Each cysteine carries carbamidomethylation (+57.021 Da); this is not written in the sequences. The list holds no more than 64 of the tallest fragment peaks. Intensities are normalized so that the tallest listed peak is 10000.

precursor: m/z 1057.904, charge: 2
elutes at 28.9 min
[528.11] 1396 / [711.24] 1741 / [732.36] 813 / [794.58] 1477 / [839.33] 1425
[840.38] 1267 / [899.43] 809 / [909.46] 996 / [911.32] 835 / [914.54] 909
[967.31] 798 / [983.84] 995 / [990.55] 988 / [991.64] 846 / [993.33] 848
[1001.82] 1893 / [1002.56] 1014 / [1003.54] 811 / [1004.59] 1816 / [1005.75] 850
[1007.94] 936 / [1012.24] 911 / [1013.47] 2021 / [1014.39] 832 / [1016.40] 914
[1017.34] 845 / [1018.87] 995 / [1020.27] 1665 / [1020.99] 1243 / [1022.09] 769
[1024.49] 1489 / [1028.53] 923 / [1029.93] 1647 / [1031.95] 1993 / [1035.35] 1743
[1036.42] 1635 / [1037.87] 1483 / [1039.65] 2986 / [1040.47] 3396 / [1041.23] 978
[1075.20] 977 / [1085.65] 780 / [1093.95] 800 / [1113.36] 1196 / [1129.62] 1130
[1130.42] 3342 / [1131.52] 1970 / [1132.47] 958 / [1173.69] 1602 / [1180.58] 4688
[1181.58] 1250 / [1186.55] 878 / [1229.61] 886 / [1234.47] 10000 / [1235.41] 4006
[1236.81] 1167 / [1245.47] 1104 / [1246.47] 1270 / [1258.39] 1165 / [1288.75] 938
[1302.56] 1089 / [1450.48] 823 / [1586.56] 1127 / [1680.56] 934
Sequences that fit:
1) GECMSTGFDQYKCDCTR (probable)
Modifications: only the fixed ones
Calculated mass: 2113.7962 Da
Precursor neutral mass: 2113.793 Da
Order not shown by the fragments: G1-F8, C13-R17
Peak identities: 1130.42 = y8; 1131.52 = y8 iso1; 711.24 = y5; 839.33 = y6; 1113.36 = b10; 1258.39 = b11-H2O; 1245.47 = y9; 1002.56 = y7; 1003.54 = y7 iso1; 967.31 = b9-H2O

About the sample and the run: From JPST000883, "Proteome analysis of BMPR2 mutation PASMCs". Sample origin: Mus musculus. Recorded for this sample: material: pulmonary artery smooth muscle cells; genotype: BMPR2 mutant, PERK conditional knockout; treatment: hypoxia. Digestion: trypsin. MS used: Orbitrap Fusion ETD. Fragment tolerance: 0.5 m/z.